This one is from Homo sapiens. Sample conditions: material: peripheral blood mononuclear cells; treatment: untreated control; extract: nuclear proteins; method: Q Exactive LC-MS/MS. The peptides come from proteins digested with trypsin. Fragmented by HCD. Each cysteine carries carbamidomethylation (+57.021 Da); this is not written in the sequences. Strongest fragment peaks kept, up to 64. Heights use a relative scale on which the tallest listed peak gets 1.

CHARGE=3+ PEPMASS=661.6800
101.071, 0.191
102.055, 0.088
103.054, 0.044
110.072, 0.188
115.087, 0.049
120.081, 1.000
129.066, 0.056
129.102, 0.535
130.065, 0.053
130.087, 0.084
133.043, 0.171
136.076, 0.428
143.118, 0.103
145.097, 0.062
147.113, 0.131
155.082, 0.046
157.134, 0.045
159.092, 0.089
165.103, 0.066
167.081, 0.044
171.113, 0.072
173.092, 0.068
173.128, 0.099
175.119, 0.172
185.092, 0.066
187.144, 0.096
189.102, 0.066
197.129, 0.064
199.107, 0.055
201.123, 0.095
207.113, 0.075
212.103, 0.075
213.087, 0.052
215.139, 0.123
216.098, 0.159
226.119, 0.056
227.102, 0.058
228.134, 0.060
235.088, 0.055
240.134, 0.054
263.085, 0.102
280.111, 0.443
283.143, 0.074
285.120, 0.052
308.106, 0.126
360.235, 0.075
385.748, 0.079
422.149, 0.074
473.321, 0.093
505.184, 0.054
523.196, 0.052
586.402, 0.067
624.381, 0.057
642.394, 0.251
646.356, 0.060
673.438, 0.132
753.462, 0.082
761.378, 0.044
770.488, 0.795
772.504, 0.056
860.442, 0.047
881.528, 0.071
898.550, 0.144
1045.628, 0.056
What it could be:
1. CFNTLTNSFQPSLLGRK | 90%
Modified residues: only the fixed ones | Elemental formula: C87H139N25O26S | Theoretical neutral mass: 1982.0044 Da | Share of listed intensity explained: 67% | Bonds covered: 11 of 16 | Protein's organism: Homo sapiens | Observed mass: 1982.018 Da | Order not shown by the fragments: C1-F2, L5-S8, G15-R16
Marked peaks: {"immonium Q": 101.071, "immonium F": 120.081, "y1-H2O": 129.102, "y1-NH3": 130.087, "a1": 133.043, "LG-CO internal": 143.118, "y1": 147.113, "PS-H2O internal": 167.081, "LG internal": 171.113, "SL-CO internal": 173.128, "PS internal": 185.092, "TL-CO internal": 187.144, "TL-H2O internal": 197.129, "SL internal": 201.123, "TL internal": 215.139, "NT internal": 216.098, "QP internal": 226.119, "a2": 280.111, "b2": 308.106, "y3": 360.235, "y7++": 385.748, "b3": 422.149, "y4": 473.321, "b4-H2O": 505.184, "b4": 523.196, "y5": 586.402, "PSLLGR internal": 624.381, "y6": 673.438, "y7-NH3": 753.462, "y7": 770.488, "y8-NH3": 881.528, "y8": 898.550, "y9": 1045.628}